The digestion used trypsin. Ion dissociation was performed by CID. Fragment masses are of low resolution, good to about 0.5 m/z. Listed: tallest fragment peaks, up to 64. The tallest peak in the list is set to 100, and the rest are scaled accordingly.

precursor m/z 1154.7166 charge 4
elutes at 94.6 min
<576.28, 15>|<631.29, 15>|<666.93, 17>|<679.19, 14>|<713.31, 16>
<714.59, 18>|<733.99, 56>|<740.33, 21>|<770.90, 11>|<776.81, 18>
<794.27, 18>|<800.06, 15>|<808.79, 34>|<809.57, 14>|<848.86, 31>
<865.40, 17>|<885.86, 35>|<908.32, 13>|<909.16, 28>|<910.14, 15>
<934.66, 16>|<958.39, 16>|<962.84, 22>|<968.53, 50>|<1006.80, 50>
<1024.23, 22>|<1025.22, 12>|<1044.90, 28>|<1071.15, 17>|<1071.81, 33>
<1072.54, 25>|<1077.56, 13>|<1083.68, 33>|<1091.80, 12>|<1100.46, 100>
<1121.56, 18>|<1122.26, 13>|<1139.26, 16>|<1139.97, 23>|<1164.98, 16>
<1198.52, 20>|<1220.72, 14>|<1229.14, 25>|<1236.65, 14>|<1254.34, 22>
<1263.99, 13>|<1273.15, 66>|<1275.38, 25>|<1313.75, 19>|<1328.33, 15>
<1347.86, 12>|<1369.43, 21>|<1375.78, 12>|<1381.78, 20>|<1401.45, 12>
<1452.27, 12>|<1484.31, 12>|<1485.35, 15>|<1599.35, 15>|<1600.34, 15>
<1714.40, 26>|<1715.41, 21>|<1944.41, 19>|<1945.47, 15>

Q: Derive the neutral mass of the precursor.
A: Neutral mass = 4 × (m/z − 1.00728) = 4614.837 Da.

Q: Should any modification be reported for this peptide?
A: Reportable modification: yes; a TMT 6/10/11-plex tag on the N-terminus, carbamidomethylation on C2, carbamidomethylation on C29 and a TMT 6/10/11-plex tag on K36.

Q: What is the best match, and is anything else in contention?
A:
#1 (tmt)-SC(cam)SDDDDDDDDDDTEQSEEGPEWLHFASC(cam)GEDHTVK(tmt): 99%

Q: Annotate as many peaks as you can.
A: y3+ 576.28 | y9++ 631.29 | y10++ 666.93 | b4+ 679.19 | y4+ 713.31 | y11++ 740.33 | y18+++ 776.81 | b5+ 794.27 | y12++ 808.79 | y20+++ 848.86 | y13++ 865.40 | b14++ 908.32 | b6+ 909.16 | b6+ isotope 910.14 | y22+++ 934.66 | y14++ 958.39 | y24+++ 1006.80 | b7+ 1024.23 | b7+ isotope 1025.22 | y25+++ 1044.90 | y17++ 1100.46 | y27+++ 1121.56 | b8+ 1139.26 | y18++ 1164.98 | y19++ 1229.14 | y30+++ 1236.65 | b9+ 1254.34 | b10+ 1369.43 | y22++ 1401.45 | b11+ 1484.31 | b12+ 1599.35 | b12+ isotope 1600.34 | b13+ 1714.40 | b13+ isotope 1715.41 | b15+ 1944.41 | b15+ isotope 1945.47

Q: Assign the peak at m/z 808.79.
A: The peak at m/z 808.79 belongs to y12++, i.e. the last 12 residues (HFASCGEDHTVK), charge 2+.

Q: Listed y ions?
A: y3, y4, y9, y10, y11, y12, y13, y14, y17, y18, y19, y20, y22, y24, y25, y27 and y30.

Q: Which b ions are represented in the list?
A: b4, b5, b6, b7, b8, b9, b10, b11, b12, b13, b14 and b15.